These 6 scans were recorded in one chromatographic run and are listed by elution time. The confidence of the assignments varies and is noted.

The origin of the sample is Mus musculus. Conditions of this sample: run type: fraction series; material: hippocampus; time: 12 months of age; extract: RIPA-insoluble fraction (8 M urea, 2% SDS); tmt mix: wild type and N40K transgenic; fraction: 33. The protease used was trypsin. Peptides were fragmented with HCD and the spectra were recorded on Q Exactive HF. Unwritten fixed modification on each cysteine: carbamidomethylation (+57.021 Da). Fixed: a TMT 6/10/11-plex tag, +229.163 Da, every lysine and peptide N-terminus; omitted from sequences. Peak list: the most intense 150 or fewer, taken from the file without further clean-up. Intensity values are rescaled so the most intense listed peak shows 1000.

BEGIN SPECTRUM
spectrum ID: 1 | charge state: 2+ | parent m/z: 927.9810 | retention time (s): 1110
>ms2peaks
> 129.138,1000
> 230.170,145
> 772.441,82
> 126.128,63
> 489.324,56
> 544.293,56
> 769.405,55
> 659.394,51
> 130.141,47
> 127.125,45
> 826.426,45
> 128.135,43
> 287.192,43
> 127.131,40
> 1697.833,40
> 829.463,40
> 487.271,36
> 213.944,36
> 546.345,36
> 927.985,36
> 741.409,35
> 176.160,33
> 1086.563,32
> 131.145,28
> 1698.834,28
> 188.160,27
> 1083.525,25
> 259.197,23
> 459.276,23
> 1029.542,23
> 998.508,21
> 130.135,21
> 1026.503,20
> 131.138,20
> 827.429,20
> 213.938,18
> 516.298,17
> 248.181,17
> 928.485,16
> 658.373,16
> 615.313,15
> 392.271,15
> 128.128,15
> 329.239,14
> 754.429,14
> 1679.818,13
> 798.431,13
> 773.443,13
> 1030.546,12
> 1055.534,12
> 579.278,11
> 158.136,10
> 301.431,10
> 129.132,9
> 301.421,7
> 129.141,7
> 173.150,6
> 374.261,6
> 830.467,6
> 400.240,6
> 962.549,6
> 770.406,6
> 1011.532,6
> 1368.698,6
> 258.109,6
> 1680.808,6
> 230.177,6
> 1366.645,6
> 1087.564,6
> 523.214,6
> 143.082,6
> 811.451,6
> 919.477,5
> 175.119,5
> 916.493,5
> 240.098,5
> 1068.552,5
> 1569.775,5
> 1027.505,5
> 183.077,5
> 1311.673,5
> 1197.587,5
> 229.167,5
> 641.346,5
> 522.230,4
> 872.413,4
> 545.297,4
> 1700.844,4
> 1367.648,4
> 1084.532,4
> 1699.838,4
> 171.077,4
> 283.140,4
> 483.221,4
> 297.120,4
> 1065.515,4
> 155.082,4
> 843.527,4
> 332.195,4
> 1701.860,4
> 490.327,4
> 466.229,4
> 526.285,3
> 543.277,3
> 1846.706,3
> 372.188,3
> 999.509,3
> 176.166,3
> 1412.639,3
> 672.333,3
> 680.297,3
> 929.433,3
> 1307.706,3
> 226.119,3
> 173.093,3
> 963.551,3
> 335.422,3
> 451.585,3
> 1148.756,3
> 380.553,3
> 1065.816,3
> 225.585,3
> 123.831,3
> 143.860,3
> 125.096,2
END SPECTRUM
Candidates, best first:
#1 GP[+15.9949]SGPQGP[+15.9949]SGP[+15.9949]P[+15.9949]GP[+15.9949]K 90%
Elemental formula: C73[13C]8H129N19[15N]2O28
Taxon: Mus musculus
Stretches of unproven order: P14-K15
Fragment assignments: tag reporter = 126.13, tag reporter = 127.13, tag reporter = 127.13, tag reporter = 128.13, tag reporter = 128.14, tag reporter = 129.13, tag reporter = 129.14, tag reporter = 129.14, tag reporter = 130.14, tag reporter = 130.14, tag reporter = 131.14, tag reporter = 131.15, internal-GP[+15.9949]-CO = 143.08, internal-GP = 155.08, internal-GP[+15.9949] = 171.08, internal-PQ = 226.12, tag ion = 230.17, internal-P[+15.9949]SG-H2O = 240.10, internal-P[+15.9949]SG = 258.11, a1 = 259.20, internal-GPQ = 283.14, b1 = 287.19, b2 = 400.24, a3 = 459.28, internal-P[+15.9949]SGPQ = 483.22, b3 = 487.27, y2 = 489.32, y2 13C = 490.33, a4 = 516.30, b4-H2O = 526.29, b4 = 544.29, b4 13C = 545.30, y3 = 546.35, b5 = 641.35, y4 = 659.39, a6 = 741.41, b6 = 769.41, b6 13C = 770.41, y5 = 772.44, y5 13C = 773.44, a7 = 798.43, b7 = 826.43, b7 13C = 827.43, y6 = 829.46, y6 13C = 830.47, y7 = 916.49, precursor-NH3++ = 919.48, precursor++ = 927.99, precursor++ 13C = 928.49, a9 = 998.51, a9 13C = 999.51, y8-H2O = 1011.53, b9 = 1026.50, b9 13C = 1027.51, y8 = 1029.54, y8 13C = 1030.55, a10 = 1055.53, b10-H2O = 1065.52, y9-H2O = 1068.55, b10 = 1083.53, b10 13C = 1084.53, y9 = 1086.56, y9 13C = 1087.56, y10-NH3 = 1197.59, y11 = 1311.67, b13 = 1366.65, b13 13C = 1367.65, y12 = 1368.70

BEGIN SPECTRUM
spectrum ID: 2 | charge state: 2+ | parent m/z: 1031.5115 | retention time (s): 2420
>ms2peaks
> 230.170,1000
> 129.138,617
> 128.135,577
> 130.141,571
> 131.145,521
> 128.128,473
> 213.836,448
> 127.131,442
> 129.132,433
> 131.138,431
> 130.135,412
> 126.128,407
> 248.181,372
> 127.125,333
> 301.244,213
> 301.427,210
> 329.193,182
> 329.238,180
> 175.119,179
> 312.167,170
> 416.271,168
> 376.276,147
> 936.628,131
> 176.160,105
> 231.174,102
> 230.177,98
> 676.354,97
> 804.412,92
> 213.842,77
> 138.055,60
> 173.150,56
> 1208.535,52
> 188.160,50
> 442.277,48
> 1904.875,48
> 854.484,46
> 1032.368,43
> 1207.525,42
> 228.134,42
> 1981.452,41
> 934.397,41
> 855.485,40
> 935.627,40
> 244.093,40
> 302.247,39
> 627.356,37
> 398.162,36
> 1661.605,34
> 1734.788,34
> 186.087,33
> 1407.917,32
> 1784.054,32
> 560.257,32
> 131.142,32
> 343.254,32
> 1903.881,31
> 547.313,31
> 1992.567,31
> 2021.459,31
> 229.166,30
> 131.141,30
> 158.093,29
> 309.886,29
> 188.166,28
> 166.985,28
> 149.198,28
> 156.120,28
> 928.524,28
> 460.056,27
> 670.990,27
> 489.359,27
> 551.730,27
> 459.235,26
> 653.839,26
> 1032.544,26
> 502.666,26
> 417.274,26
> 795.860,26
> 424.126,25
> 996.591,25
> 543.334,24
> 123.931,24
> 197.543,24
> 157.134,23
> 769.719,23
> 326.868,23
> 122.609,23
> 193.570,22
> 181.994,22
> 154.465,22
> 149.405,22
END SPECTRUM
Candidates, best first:
#1 VSMEQCGGEVQGQIPGR picked at isotope +1 99%
Elemental formula: C81[13C]4H142N25[15N]O29S2
Taxon: Mus musculus
Stretches of unproven order: C6-E9, V10-Q11, G12-Q13, P15-G16
Fragment assignments: tag reporter = 126.13, tag reporter = 127.13, tag reporter = 127.13, tag reporter = 128.13, tag reporter = 128.14, tag reporter = 129.13, tag reporter = 129.14, tag reporter = 130.14, tag reporter = 130.14, tag reporter = 131.14, tag reporter = 131.14, tag reporter = 131.14, tag reporter = 131.15, y1-NH3 = 158.09, y1 = 175.12, tag ion = 230.17, tag ion 13C = 231.17, internal-GGE = 244.09, a1 = 301.24, a1 13C = 302.25, y3-NH3 = 312.17, y3 = 329.19, b1 = 329.24, b2 = 416.27, b2 13C = 417.27, y4 = 442.28, b3 = 547.31, y6 = 627.36, b4 = 676.35, b5 = 804.41, y8 = 854.48, y8 13C = 855.49, b9 = 1207.53, b9 13C = 1208.54

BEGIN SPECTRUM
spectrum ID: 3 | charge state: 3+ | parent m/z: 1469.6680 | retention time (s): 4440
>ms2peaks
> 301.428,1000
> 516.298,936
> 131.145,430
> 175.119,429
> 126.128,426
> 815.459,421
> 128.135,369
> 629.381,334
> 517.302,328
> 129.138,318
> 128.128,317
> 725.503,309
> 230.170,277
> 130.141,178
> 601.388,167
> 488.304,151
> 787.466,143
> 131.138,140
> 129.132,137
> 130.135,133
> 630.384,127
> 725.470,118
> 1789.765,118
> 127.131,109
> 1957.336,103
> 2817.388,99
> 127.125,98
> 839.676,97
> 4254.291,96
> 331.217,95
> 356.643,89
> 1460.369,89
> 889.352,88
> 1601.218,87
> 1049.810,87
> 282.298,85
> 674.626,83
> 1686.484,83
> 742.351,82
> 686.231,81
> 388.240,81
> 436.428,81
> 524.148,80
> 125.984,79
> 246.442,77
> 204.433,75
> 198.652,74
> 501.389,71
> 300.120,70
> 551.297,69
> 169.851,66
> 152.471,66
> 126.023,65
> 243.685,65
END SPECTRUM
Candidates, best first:
#1 TGQIWPSDGDSTFQGEADSSFGTPPGYGCAADQAEEQRR picked at isotope +2 55%
Fragment assignments: tag reporter = 126.13, tag reporter = 127.13, tag reporter = 127.13, tag reporter = 128.13, tag reporter = 128.14, tag reporter = 129.13, tag reporter = 129.14, tag reporter = 130.14, tag reporter = 130.14, tag reporter = 131.14, tag reporter = 131.15, y1 = 175.12, tag ion = 230.17, internal-PSD = 300.12, b1 = 331.22, b2 = 388.24, a3 = 488.30, b3 = 516.30, b3 13C = 517.30, a4 = 601.39, b4 = 629.38, b4 13C = 630.38, a5 = 787.47, b5 = 815.46

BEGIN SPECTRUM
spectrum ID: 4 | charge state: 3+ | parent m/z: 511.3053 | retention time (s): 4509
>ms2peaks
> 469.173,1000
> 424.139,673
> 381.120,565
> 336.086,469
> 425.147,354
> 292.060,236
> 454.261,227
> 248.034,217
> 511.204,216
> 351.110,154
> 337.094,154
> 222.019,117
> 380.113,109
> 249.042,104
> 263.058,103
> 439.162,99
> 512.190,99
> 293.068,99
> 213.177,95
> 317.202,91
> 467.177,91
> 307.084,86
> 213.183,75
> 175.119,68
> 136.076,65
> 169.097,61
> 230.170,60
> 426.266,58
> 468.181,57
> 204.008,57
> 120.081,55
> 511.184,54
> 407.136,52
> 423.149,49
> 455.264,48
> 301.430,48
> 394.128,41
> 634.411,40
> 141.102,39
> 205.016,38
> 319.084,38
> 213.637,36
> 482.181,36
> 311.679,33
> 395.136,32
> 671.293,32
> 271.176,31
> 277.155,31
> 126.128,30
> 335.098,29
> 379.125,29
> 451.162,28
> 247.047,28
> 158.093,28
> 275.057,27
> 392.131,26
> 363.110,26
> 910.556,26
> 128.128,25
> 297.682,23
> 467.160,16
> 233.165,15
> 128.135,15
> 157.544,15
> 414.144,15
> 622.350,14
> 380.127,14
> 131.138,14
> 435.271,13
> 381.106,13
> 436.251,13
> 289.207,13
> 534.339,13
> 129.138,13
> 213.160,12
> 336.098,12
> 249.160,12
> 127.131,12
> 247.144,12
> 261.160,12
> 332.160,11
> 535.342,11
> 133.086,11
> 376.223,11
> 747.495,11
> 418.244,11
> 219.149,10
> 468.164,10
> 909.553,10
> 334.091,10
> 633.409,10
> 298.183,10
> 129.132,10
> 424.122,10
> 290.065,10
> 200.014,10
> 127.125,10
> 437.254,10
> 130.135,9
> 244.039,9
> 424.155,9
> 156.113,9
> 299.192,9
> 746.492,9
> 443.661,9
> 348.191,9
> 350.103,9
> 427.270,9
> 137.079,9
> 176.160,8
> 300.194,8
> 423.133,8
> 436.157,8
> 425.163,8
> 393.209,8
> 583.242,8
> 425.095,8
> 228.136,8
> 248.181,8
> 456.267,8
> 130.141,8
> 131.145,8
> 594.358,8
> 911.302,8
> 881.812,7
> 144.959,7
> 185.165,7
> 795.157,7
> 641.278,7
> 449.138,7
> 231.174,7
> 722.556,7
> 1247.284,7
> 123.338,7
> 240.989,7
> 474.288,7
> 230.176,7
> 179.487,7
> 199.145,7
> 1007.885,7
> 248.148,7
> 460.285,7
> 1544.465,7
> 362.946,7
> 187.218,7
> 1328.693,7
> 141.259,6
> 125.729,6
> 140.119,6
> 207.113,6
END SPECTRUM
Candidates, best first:
#1 SHPAYLVVFLR picked at isotope +1 90%
Elemental formula: C71[13C]4H116N17[15N]O16
Taxon: Mus musculus
Stretches of unproven order: P3-A4, F9-L10
Fragment assignments: immonium F = 120.08, tag reporter = 126.13, tag reporter = 127.13, tag reporter = 127.13, tag reporter = 128.13, tag reporter = 128.14, tag reporter = 129.13, tag reporter = 129.14, tag reporter = 130.14, tag reporter = 130.14, tag reporter = 131.14, tag reporter = 131.15, immonium Y = 136.08, immonium Y 13C = 137.08, y1-NH3 = 158.09, y1 = 175.12, tag ion = 230.17, tag ion 13C = 231.17, y2-NH3 = 271.18, a1 = 289.21, b4++ = 311.68, b1 = 317.20, b5++ = 393.21, y3-NH3 = 418.24, a2 = 426.27, a2 13C = 427.27, y3 = 435.27, b2-H2O = 436.25, b2 = 454.26, b2 13C = 455.26, b2 13C2 = 456.27, y4 = 534.34, y4 13C = 535.34, a4 = 594.36, b4 = 622.35, y5 = 633.41, y5 13C = 634.41, y6 = 746.49, y6 13C = 747.50, y7 = 909.55, y7 13C = 910.56

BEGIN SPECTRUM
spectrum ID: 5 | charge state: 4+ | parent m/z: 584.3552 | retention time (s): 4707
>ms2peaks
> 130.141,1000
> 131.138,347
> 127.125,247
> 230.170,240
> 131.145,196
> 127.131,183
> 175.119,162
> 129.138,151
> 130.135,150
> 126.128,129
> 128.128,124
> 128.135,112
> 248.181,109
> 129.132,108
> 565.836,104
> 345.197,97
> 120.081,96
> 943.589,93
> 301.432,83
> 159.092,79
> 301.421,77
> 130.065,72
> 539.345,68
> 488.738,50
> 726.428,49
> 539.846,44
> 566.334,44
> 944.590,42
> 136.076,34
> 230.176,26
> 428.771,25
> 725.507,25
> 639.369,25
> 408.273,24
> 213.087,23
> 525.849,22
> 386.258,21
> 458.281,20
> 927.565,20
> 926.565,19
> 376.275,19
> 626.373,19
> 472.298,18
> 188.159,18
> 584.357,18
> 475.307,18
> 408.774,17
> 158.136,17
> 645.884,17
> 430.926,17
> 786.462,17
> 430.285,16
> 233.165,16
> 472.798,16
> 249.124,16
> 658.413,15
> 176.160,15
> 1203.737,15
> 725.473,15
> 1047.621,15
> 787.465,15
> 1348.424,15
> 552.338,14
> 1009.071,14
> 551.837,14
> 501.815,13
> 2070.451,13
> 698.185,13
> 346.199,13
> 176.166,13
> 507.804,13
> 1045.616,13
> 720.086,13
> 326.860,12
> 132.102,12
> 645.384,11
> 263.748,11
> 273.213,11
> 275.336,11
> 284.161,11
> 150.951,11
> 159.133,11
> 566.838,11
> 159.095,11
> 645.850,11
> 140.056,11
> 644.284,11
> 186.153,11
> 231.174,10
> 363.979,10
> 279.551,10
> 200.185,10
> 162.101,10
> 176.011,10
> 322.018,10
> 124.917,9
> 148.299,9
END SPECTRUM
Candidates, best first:
#1 DIKWEFIPSKNLR picked at isotope +1 99%
Elemental formula: C101[13C]12H180N23[15N]3O26
Taxon: Mus musculus
Stretches of unproven order: W4-E5, P8-L12
Fragment assignments: immonium F = 120.08, tag reporter = 126.13, tag reporter = 127.13, tag reporter = 127.13, tag reporter = 128.13, tag reporter = 128.14, tag reporter = 129.13, tag reporter = 129.14, tag reporter = 130.14, tag reporter = 130.14, tag reporter = 131.14, tag reporter = 131.15, immonium W = 159.09, y1 = 175.12, tag ion = 230.17, tag ion 13C = 231.17, b1 = 345.20, b1 13C = 346.20, b3++ = 408.27, b3++ 13C = 408.77, a2 = 430.29, b2 = 458.28, y6++ = 472.30, y6++ 13C = 472.80, b5++ = 565.84, b5++ 13C = 566.33, b5++ 13C2 = 566.84, b6++ = 639.37, y6-NH3 = 926.57, y6-NH3 13C = 927.57, y6 = 943.59, y6 13C = 944.59, y8 = 1203.74

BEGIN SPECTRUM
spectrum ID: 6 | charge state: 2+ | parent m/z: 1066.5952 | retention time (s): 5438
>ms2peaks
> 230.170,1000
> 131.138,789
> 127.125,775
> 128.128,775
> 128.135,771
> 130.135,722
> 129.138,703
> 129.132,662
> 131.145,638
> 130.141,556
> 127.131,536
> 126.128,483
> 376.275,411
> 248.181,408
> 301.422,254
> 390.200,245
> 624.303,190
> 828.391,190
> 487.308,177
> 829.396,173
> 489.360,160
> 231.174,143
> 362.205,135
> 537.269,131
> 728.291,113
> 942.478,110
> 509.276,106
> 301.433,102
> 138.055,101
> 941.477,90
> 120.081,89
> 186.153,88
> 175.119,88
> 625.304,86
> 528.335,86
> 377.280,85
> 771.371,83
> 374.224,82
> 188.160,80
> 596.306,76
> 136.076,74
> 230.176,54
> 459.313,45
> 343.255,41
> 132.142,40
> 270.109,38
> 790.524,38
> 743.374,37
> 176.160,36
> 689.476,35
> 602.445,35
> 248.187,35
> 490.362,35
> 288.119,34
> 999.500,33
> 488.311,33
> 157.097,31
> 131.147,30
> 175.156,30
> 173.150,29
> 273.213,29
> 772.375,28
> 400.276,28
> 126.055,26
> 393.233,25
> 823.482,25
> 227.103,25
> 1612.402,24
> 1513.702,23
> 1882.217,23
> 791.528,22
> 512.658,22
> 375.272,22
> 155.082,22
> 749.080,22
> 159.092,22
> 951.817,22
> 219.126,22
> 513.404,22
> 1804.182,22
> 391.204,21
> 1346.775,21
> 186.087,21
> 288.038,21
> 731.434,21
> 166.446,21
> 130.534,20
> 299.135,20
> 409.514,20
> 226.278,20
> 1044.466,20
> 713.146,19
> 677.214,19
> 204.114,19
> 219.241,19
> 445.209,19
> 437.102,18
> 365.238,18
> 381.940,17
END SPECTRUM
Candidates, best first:
#1 CFSFGIGQGASTSLIK picked at isotope +1 98%
Elemental formula: C90[13C]8H157N21[15N]2O27S
Taxon: Mus musculus
Stretches of unproven order: G7-S11
Fragment assignments: immonium F = 120.08, tag reporter = 126.13, tag reporter = 127.13, tag reporter = 127.13, tag reporter = 128.13, tag reporter = 128.14, tag reporter = 129.13, tag reporter = 129.14, tag reporter = 130.14, tag reporter = 130.14, tag reporter = 131.14, tag reporter = 131.15, tag reporter = 131.15, tag reporter 13C = 132.14, tag ion = 230.17, tag ion 13C = 231.17, a1 = 362.21, y1 = 376.28, y1 13C = 377.28, b1 = 390.20, b1 13C = 391.20, y2 = 489.36, y2 13C = 490.36, a2 = 509.28, b2 = 537.27, a3 = 596.31, y3 = 602.45, b3 = 624.30, b3 13C = 625.30, y4 = 689.48, a4 = 743.37, b4 = 771.37, b4 13C = 772.38, y5 = 790.52, y5 13C = 791.53, b5 = 828.39, b5 13C = 829.40, b6 = 941.48, b6 13C = 942.48